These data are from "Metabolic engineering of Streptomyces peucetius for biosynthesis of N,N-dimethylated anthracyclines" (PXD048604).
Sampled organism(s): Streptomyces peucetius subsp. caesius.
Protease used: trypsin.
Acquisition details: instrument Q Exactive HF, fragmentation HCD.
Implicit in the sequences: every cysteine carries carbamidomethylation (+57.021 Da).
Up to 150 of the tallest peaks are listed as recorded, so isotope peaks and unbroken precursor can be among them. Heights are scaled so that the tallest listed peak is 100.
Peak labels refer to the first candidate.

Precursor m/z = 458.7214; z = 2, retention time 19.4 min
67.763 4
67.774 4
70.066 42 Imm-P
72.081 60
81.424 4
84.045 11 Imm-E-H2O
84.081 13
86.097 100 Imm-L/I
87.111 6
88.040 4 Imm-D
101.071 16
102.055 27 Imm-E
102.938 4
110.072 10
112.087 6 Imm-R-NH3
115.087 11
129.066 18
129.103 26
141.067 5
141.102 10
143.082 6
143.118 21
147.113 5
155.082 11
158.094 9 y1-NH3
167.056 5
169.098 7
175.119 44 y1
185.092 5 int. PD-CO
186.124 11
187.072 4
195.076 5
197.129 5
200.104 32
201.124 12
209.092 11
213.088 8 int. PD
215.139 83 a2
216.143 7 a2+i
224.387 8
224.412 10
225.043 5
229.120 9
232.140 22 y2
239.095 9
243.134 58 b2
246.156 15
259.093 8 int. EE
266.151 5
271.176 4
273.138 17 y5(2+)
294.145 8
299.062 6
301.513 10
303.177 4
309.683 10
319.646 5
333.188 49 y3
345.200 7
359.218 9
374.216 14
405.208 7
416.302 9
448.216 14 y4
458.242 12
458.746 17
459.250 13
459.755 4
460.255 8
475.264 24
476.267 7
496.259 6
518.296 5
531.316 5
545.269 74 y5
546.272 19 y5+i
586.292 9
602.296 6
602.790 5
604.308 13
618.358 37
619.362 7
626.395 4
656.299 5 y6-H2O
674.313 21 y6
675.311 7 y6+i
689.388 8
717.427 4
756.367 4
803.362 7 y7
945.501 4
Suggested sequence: LEEPDTGR (99%)
Intensity explained: 49% | Source protein: ABC-F family ATP-binding cassette domain-containing protein (OGH68_14550, A0ABY6I6E9) | Taxon: Streptomyces peucetius | Precursor neutral mass: 915.428 Da | Order taken from the database: none